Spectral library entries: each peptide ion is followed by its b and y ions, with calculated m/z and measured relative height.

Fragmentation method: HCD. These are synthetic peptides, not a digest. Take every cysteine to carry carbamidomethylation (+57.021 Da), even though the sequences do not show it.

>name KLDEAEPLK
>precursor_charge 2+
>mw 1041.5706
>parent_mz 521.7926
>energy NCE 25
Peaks
147.113 <340> = y1
242.186 <151> = b2
260.197 <47> = y2
343.671 <18> = b6(2+)
357.213 <76> = b3
357.250 <560> = y3
392.198 <65> = b7(2+)
401.203 <6> = y7(2+)
457.745 <7> = y8(2+)
486.256 <37> = b4
557.329 <139> = y5
686.336 <582> = b6
783.388 <58> = b7
801.399 <986> = y7
896.472 <464> = b8
914.483 <1000> = y8

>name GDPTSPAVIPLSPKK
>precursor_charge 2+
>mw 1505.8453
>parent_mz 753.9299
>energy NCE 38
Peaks
147.113 <48> = y1
173.056 <15> = b2
270.108 <56> = b3
275.208 <82> = y2
371.156 <37> = b4
372.261 <385> = y3
458.188 <110> = b5
459.293 <230> = y4
525.340 <13> = y10(2+)
572.377 <25> = y5
669.429 <1000> = y6
782.513 <203> = y7
881.582 <122> = y8
952.619 <99> = y9
1049.672 <445> = y10
1136.704 <116> = y11
1237.751 <42> = y12

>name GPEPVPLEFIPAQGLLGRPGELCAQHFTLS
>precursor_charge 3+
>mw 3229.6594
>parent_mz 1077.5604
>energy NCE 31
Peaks
110.071 <208> = immonium H
155.081 <570> = b2
284.124 <776> = b3
381.177 <253> = b4
480.245 <603> = b5
604.309 <222> = y5
843.425 <129> = y15(2+)
928.478 <92> = y17(2+)
1076.552 <1000> = y20(2+)
1133.094 <151> = y21(2+)
1206.628 <147> = y22(2+)
1271.150 <145> = y23(2+)
1359.636 <78> = y12
1376.218 <475> = y25(2+)

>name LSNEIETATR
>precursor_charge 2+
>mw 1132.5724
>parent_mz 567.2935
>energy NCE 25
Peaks
175.119 <57> = y1
201.123 <212> = b2
276.167 <70> = y2
315.166 <76> = b3
347.204 <99> = y3
410.214 <7> = y7(2+)
444.209 <374> = b4
448.251 <308> = y4
467.235 <211> = y8(2+)
510.751 <86> = y9(2+)
557.293 <107> = b5
577.294 <1000> = y5
686.336 <20> = b6
690.378 <858> = y6
819.421 <309> = y7
858.420 <7> = b8
933.464 <471> = y8
959.468 <10> = b9
1020.496 <334> = y9

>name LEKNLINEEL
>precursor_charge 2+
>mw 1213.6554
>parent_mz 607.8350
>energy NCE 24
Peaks
132.102 <307> = y1
243.134 <818> = b2
261.145 <249> = y2
356.224 <54> = b6(2+)
390.187 <188> = y3
477.766 <265> = b8(2+)
485.272 <88> = b4
504.230 <506> = y4
542.288 <1000> = b9(2+)
598.356 <322> = b5
617.314 <174> = y5
711.440 <924> = b6
825.483 <311> = b7
844.441 <61> = y7
954.525 <563> = b8
972.536 <438> = y8
1083.568 <366> = b9
1101.579 <143> = y9

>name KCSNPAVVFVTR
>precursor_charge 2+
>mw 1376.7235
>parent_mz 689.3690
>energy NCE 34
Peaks
175.119 <159> = y1
276.167 <54> = y2
289.133 <164> = b2
375.235 <51> = y3
376.165 <103> = b3
428.721 <6> = b8(2+)
444.769 <35> = y8(2+)
490.208 <59> = b4
522.303 <138> = y4
587.261 <14> = b5
621.372 <218> = y5
625.322 <15> = y11(2+)
658.298 <25> = b6
720.440 <122> = y6
757.366 <41> = b7
791.477 <125> = y7
856.435 <28> = b8
888.530 <1000> = y8
1002.573 <162> = y9
1089.605 <463> = y10
1203.619 <6> = b11
1249.636 <320> = y11

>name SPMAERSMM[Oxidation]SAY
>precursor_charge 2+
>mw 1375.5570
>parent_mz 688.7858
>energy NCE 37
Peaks
182.081 <1000> = y1
185.092 <900> = b2
253.118 <195> = y2
316.133 <217> = b3
336.660 <74> = b6(2+)
387.170 <135> = b4
445.697 <80> = b8(2+)
516.212 <68> = b5
519.214 <311> = b9(2+)
562.730 <62> = b10(2+)
672.313 <241> = b6
759.345 <241> = b7
890.386 <419> = b8
990.402 <132> = y8
1037.421 <172> = b9
1061.439 <250> = y9
1124.453 <114> = b10
1192.479 <194> = y10

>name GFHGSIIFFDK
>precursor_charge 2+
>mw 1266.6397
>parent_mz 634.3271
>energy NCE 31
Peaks
147.113 <619> = y1
262.140 <301> = y2
300.150 <49> = b6(2+)
342.156 <310> = b3
409.208 <216> = y3
532.282 <1000> = y9(2+)
556.277 <197> = y4
599.294 <162> = b6
605.816 <176> = y10(2+)
669.361 <99> = y5
712.378 <231> = b7
859.446 <142> = b8
869.477 <136> = y7
926.498 <431> = y8

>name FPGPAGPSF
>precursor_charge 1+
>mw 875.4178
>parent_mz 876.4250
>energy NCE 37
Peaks
166.086 <65> = y1
245.128 <190> = b2
253.118 <311> = y2
302.150 <311> = b3
350.171 <1000> = y3
399.203 <86> = b4
407.193 <576> = y4
470.240 <105> = b5
478.230 <97> = y5
527.261 <127> = b6
575.282 <622> = y6
624.314 <20> = b7
632.304 <340> = y7
711.346 <67> = b8
729.357 <560> = y8

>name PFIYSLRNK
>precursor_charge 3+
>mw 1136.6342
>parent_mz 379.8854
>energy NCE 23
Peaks
147.113 <40> = y1
245.128 <203> = b2
261.156 <120> = y2
309.190 <29> = y5(2+)
358.213 <78> = b3
390.722 <256> = y6(2+)
417.257 <30> = y3
439.250 <28> = b7(2+)
447.264 <672> = y7(2+)
496.272 <48> = b8(2+)
520.798 <1000> = y8(2+)
530.341 <52> = y4
608.308 <16> = b5
617.373 <205> = y5
780.436 <346> = y6
893.520 <13> = y7

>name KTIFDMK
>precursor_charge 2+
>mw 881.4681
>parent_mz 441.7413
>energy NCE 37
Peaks
147.113 <588> = y1
230.150 <64> = b2
278.153 <1000> = y2
327.170 <13> = y5(2+)
343.234 <29> = b3
393.180 <255> = y3
490.302 <16> = b4
540.249 <315> = y4
605.329 <59> = b5
653.333 <131> = y5
736.370 <25> = b6
754.380 <168> = y6

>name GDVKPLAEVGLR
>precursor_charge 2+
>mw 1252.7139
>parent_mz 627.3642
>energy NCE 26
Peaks
173.056 <3> = b2
175.119 <12> = y1
272.124 <34> = b3
288.203 <3> = y2
345.224 <11> = y3
400.219 <35> = b4
427.758 <84> = y8(2+)
444.293 <38> = y4
491.806 <166> = y9(2+)
497.272 <10> = b5
541.340 <401> = y10(2+)
573.336 <22> = y5
598.854 <6> = y11(2+)
610.356 <11> = b6
644.373 <34> = y6
681.393 <8> = b7
757.457 <27> = y7
810.436 <20> = b8
854.509 <1000> = y8
909.504 <7> = b9
966.525 <4> = b10
982.604 <27> = y9
1079.609 <7> = b11

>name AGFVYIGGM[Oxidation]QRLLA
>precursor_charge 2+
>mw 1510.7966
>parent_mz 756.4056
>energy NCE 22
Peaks
203.139 <70> = y2
276.134 <308> = b3
316.223 <24> = y3
375.203 <320> = b4
472.324 <66> = y4
487.776 <26> = y9(2+)
538.266 <478> = b5
569.308 <146> = y10(2+)
598.798 <343> = b11(2+)
600.383 <70> = y5
618.842 <90> = y11(2+)
651.350 <447> = b6
655.340 <767> = b12(2+)
692.376 <44> = y12(2+)
708.372 <121> = b7
711.882 <677> = b13(2+)
720.887 <19> = y13(2+)
747.418 <199> = y6
765.393 <23> = b8
804.440 <191> = y7
861.461 <1000> = y8
912.428 <45> = b9
974.545 <480> = y9
1040.487 <24> = b10
1137.609 <500> = y10
1196.588 <44> = b11
1236.677 <36> = y11
1309.672 <53> = b12

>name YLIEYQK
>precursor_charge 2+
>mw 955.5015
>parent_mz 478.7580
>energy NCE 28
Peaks
147.113 <65> = y1
275.171 <53> = y2
277.155 <329> = b2
340.684 <39> = y5(2+)
390.239 <24> = b3
397.226 <11> = y6(2+)
438.235 <164> = y3
519.281 <18> = b4
567.277 <216> = y4
680.361 <1000> = y5
793.445 <216> = y6